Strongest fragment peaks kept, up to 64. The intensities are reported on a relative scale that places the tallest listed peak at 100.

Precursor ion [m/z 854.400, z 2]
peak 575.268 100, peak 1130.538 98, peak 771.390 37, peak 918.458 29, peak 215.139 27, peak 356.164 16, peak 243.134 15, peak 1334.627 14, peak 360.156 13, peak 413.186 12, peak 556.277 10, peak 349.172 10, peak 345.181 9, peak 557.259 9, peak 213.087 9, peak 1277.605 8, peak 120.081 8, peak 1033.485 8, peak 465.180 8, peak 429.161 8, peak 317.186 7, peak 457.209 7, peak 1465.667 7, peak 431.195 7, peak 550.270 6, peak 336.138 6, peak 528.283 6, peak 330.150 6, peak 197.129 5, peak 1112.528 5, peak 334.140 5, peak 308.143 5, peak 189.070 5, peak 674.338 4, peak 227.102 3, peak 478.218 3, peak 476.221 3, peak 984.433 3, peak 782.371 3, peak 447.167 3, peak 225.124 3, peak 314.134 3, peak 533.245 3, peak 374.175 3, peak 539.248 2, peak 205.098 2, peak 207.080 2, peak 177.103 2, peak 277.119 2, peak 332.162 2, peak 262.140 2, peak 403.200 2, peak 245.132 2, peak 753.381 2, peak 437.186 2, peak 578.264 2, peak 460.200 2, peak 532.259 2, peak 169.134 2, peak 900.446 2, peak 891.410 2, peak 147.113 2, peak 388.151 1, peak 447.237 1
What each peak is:
- y1, 147.113
- y2, 262.140
- y3, 349.172
- y4, 478.218
- y5, 575.268
- y6, 674.338
- y7, 771.390
- y8, 918.458
- y9, 1033.485
- y10, 1130.538
- y11, 1277.605
- y12, 1334.627
- y13, 1465.667
- b2, 243.134
- b3, 374.175
- b4, 431.195
- b5, 578.264
- y4-H2O, 460.200
- y5-H2O, 557.259
- y7-H2O, 753.381
- y8-H2O, 900.446
- y10-H2O, 1112.528
- b2-H2O, 225.124
- b3-H2O, 356.164
- b4-H2O, 413.186
- a2, 215.139
- a4, 403.200
- a5, 550.270
- internal PV-CO, 169.134
- internal GF-CO, 177.103
- internal MG, 189.070
- internal PV, 197.129
- internal GF, 205.098
- internal PD, 213.087
- internal PE, 227.102
- internal IM, 245.132
- internal PES, 314.134
- internal MGF, 336.138
- internal FPD, 360.156
- internal PESD, 429.161
- internal PDFP, 457.209
- internal PDFPV, 556.277
- immonium F, 120.081
Suggested sequence: EIMGFPDFPVPESDK
Probability: 0.99
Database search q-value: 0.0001

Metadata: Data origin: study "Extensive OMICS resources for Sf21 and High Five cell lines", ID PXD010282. Species in the dataset: Spodoptera frugiperda and Trichoplusia ni. Recorded for this sample: strain: High Five; material: cells; extract: tryptic peptides, high pH reversed-phase prefractionated; method: MaxQuant Andromeda peak list, HCD FTMS. The proteins had been digested by trypsin. Fragment m/z values are singly charged equivalents where a charge could be assigned, and as recorded otherwise.